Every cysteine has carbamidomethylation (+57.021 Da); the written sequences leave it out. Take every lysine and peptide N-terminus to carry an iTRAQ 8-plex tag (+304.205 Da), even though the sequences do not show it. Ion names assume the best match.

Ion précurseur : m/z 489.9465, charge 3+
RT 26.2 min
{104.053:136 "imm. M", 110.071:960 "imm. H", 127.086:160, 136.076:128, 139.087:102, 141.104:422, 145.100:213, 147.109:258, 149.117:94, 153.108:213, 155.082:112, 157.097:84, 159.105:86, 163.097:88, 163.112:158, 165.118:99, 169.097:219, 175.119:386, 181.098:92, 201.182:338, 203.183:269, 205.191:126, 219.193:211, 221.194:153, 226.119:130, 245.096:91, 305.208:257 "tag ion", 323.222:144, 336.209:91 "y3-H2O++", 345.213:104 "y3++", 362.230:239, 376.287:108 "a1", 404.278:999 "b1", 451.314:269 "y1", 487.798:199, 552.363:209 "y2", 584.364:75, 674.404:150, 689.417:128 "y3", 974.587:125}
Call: VPMM(ox)HTK
Chance of being right: 45%
Other candidates: VPM(ox)MHTK, 45%

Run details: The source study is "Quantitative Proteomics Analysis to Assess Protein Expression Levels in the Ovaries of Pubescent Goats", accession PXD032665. The analysed material came from Capra hircus. Experimental condition: strain: Anhui white goat; material: ovary; itraq mix: prepubertal and pubertal ovaries. Proteins were subjected to digestion with trypsin. Data were collected on Q Exactive HF.